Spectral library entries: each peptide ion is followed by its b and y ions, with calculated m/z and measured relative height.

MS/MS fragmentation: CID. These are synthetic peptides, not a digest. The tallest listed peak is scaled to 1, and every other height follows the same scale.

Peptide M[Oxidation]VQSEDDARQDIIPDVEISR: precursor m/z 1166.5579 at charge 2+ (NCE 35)
1957.946[0.04] y17
1957.881[0.04] b17
1828.838[0.01] b16
1729.770[0.47] b15
1626.845[0.05] y14
1614.743[0.01] b14
1517.690[0.20] b13
1511.818[0.31] y13
1440.781[0.02] y12
1404.606[0.07] b12
1291.522[0.40] b11
1284.679[0.06] y11
1176.495[0.01] b10
1156.621[0.06] y10
1093.040[0.05] y19 2+
1079.502[0.01] b19 2+
1048.436[0.04] b9
1043.506[0.04] y18 2+
1041.594[0.80] y9
979.477[0.06] y17 2+
979.444[0.06] b17 2+
935.961[0.02] y16 2+
928.510[0.17] y8
914.923[0.01] b16 2+
871.439[0.14] y15 2+
865.388[0.01] b15 2+
821.298[0.05] b7
815.426[0.41] y7
813.926[0.60] y14 2+
759.349[0.01] b13 2+
756.412[0.94] y13 2+
718.373[0.02] y6
706.271[0.03] b6
702.807[0.01] b12 2+
646.265[0.01] b11 2+
603.346[1.00] y5
591.244[0.01] b5
578.814[0.01] y10 2+
504.278[0.04] y4
462.202[0.01] b4
375.235[0.08] y3
375.170[0.08] b3

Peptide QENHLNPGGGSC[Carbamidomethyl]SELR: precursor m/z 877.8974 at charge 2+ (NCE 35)
1580.676[0.02] b15
1497.686[0.01] y14
1467.592[0.02] b14
1383.643[0.01] y13
1338.549[0.01] b13
1251.517[0.01] b12
1246.584[0.08] y12
1133.500[0.33] y11
1091.486[0.01] b11
1019.457[1.00] y10
1004.454[0.01] b10
947.433[0.01] b9
922.405[0.04] y9
890.411[0.01] b8
865.383[0.05] y8
833.390[0.15] b7
808.362[0.04] y7
790.842[0.01] b15 2+
751.340[0.01] y6
749.347[0.16] y14 2+
736.337[0.19] b6
734.299[0.01] b14 2+
692.325[0.06] y13 2+
669.778[0.01] b13 2+
664.308[0.06] y5
622.294[0.08] b5
567.254[0.01] y11 2+
546.247[0.02] b11 2+
510.232[0.01] y10 2+
509.210[0.02] b4
504.278[0.02] y4
474.220[0.03] b9 2+
417.246[0.01] y3
372.151[0.01] b3
288.203[0.04] y2
258.108[0.01] b2

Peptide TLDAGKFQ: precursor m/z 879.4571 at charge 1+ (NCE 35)
778.409[0.01] y7
733.388[1.00] b7
665.325[0.18] y6
586.320[0.31] b6
550.298[0.32] y5
479.261[0.09] y4
458.225[0.12] b5
422.240[0.09] y3
401.203[0.07] b4
330.166[0.06] b3
294.145[0.03] y2

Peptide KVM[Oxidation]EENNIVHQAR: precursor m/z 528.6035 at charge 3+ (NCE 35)
1210.589[0.01] b10
1209.597[0.01] y10
1080.554[0.01] y9
1073.530[0.07] b9
974.461[0.19] b8
951.512[0.01] y8
861.377[0.46] b7
837.469[0.01] y7
747.334[0.06] b6
728.354[0.37] y12 2+
723.426[0.05] y6
705.346[0.03] b12 2+
678.820[0.23] y11 2+
669.827[0.08] b11 2+
633.291[0.06] b5
610.342[1.00] y5
605.798[0.15] b10 2+
605.302[0.15] y10 2+
540.781[0.03] y9 2+
537.268[0.01] b9 2+
511.274[0.95] y4
504.249[0.03] b4
487.734[0.19] b8 2+
476.260[0.08] y8 2+
431.192[0.30] b7 2+
419.238[0.04] y7 2+
375.206[0.09] b3
374.215[0.26] y3
374.171[0.26] b6 2+
362.217[0.05] y6 2+
305.675[0.14] y5 2+
256.140[0.21] y4 2+
246.156[0.05] y2
228.171[0.03] b2
175.119[0.02] y1

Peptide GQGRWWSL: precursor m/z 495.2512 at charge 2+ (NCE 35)
932.474[0.01] y7
858.401[0.22] b7
804.415[0.55] y6
771.369[0.94] b6
747.394[0.03] y5
591.293[0.06] y4
585.289[0.18] b5
466.741[0.24] y7 2+
429.704[1.00] b7 2+
405.213[0.11] y3
402.711[0.03] y6 2+
399.210[0.12] b4
386.188[0.09] b6 2+
374.200[0.03] y5 2+
293.148[0.01] b5 2+
243.109[0.01] b3
219.134[0.43] y2
200.109[0.01] b4 2+
186.087[0.11] b2

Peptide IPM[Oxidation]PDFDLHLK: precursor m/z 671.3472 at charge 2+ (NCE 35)
1228.603[0.01] y10
1195.582[0.02] b10
1131.550[0.11] y9
1082.498[0.04] b9
984.515[0.54] y8
945.439[0.03] b8
887.462[0.02] y7
832.355[0.17] b7
772.435[0.06] y6
717.328[0.01] b6
625.367[0.03] y5
614.805[1.00] y10 2+
598.294[0.08] b10 2+
570.259[0.04] b5
566.279[0.34] y9 2+
541.752[0.19] b9 2+
510.340[0.22] y4
492.761[0.03] y8 2+
455.232[0.01] b4
444.235[0.01] y7 2+
397.256[0.02] y3
358.180[0.03] b3
313.187[0.01] y5 2+
260.197[0.03] y2
211.144[0.01] b2

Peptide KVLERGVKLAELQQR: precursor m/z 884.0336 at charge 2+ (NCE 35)
1592.948[0.26] b14
1539.897[0.01] y13
1464.890[0.12] b13
1426.812[0.01] y12
1336.831[0.14] b12
1297.770[0.02] y11
1223.747[0.81] b11
1141.669[1.00] y10
1094.704[0.14] b10
1084.647[0.17] y9
1023.667[0.10] b9
985.579[0.33] y8
910.583[0.18] b8
857.484[0.35] y7
819.986[0.13] y14 2+
796.978[0.20] b14 2+
782.488[0.14] b7
770.452[0.07] y13 2+
744.400[0.28] y6
732.948[0.09] b13 2+
713.910[0.08] y12 2+
683.420[0.09] b6
673.363[0.09] y5
668.919[0.06] b12 2+
649.389[0.85] y11 2+
626.398[0.26] b5
612.377[0.03] b11 2+
571.338[0.03] y10 2+
544.320[0.74] y4
542.827[0.01] y9 2+
512.337[0.01] b9 2+
493.293[0.03] y8 2+
470.297[0.03] b4
431.236[0.04] y3
429.246[0.01] y7 2+
341.255[0.02] b3
303.178[0.02] y2

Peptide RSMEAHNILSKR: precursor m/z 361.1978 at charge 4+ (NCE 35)
826.362[0.01] b7
730.457[0.03] y6
712.320[0.01] b6
643.338[0.01] y11 2+
634.332[0.01] b11 2+
616.414[0.02] y5
575.261[0.07] b5
570.285[0.01] b10 2+
534.301[0.09] y9 2+
526.769[0.05] b9 2+
504.223[0.42] b4
503.330[0.12] y4
470.227[0.74] b8 2+
434.262[0.35] y7 2+
429.228[0.05] y11 3+
423.224[0.07] b11 3+
413.685[0.43] b7 2+
400.217[0.03] y10 3+
390.246[0.64] y3
380.526[0.04] b10 3+
375.181[0.19] b3
365.732[0.04] y6 2+
356.663[0.01] b6 2+
356.537[0.01] y9 3+
351.515[0.01] b9 3+
313.820[1.00] b8 3+
313.523[1.00] y8 3+
308.711[0.02] y5 2+
303.214[0.08] y2
289.843[0.26] y7 3+
288.134[0.02] b5 2+
276.126[0.02] b7 3+
252.615[0.05] b4 2+
252.169[0.05] y4 2+
244.157[0.03] y6 3+
244.140[0.03] b2
238.111[0.01] b6 3+
206.143[0.01] y5 3+
195.627[0.03] y3 2+
188.094[0.01] b3 2+
175.119[0.15] y1
152.111[0.01] y2 2+
101.743[0.01] y2 3+

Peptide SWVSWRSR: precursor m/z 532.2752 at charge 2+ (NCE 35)
976.511[0.01] y7
889.432[0.19] b7
802.399[0.18] b6
790.432[0.25] y6
691.363[0.38] y5
646.298[0.02] b5
604.331[0.09] y4
488.759[0.14] y7 2+
460.219[0.06] b4
445.219[0.01] b7 2+
418.252[0.09] y3
395.720[0.25] y6 2+
373.187[0.09] b3
346.185[0.12] y5 2+
302.669[0.03] y4 2+
274.119[1.00] b2
262.151[0.15] y2
175.119[0.14] y1

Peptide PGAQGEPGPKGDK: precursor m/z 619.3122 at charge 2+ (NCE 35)
1140.564[0.07] y12
1091.512[0.09] b12
1012.506[0.06] y10
919.463[0.19] b10
884.447[0.26] y9
827.426[0.06] y8
791.368[0.01] b9
698.383[1.00] y7
694.315[0.04] b8
637.294[0.12] b7
601.330[0.66] y6
570.786[0.32] y12 2+
546.259[0.21] b12 2+
544.309[0.08] y5
542.275[0.23] y11 2+
540.241[0.71] b6
460.235[0.01] b10 2+
442.727[0.02] y9 2+
354.177[0.15] b4
319.161[0.03] y3
226.119[0.10] b3

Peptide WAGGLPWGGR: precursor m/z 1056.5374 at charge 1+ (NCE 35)
882.426[0.22] b9
870.458[0.39] y9
825.404[0.16] b8
799.421[0.88] y8
768.383[0.25] b7
742.399[0.33] y7
685.378[0.26] y6
582.303[0.11] b6
572.294[1.00] y5
485.251[0.15] b5
475.241[0.06] y4
372.167[0.03] b4
315.145[0.01] b3

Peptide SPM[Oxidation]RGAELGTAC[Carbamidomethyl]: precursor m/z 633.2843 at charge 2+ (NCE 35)
1087.520[0.81] b11
1081.476[0.03] y10
1016.483[0.53] b10
934.441[0.04] y9
915.435[0.25] b9
858.414[1.00] b8
778.340[0.05] y8
745.330[0.62] b7
721.319[0.02] y7
650.281[0.10] y6
616.287[0.32] b6
589.768[0.08] y11 2+
545.250[0.16] b5
544.264[0.38] b11 2+
541.242[0.09] y10 2+
521.239[0.51] y5
508.745[0.11] b10 2+
488.229[0.10] b4
467.724[0.01] y9 2+
458.221[0.02] b9 2+
429.711[0.01] b8 2+
408.155[0.31] y4
373.169[0.01] b7 2+
351.133[0.09] y3
332.127[0.01] b3
250.086[0.28] y2
185.092[0.01] b2
179.048[0.06] y1

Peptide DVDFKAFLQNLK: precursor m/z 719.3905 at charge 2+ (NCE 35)
1291.668[0.11] b11
1223.678[0.08] y10
1178.584[0.09] b10
1108.651[0.09] y9
1064.541[0.10] b9
961.583[0.36] y8
936.483[0.16] b8
833.488[1.00] y7
823.398[0.15] b7
762.451[0.45] y6
676.330[0.22] b6
661.877[0.52] y11 2+
646.338[0.09] b11 2+
615.382[0.24] y5
612.343[0.49] y10 2+
605.293[0.07] b5
589.796[0.08] b10 2+
554.829[0.71] y9 2+
532.774[0.02] b9 2+
502.298[0.15] y4
481.295[0.09] y8 2+
477.198[0.13] b4
417.248[0.01] y7 2+
412.203[0.01] b7 2+
374.240[0.11] y3
330.130[0.30] b3
260.197[0.05] y2
215.103[0.05] b2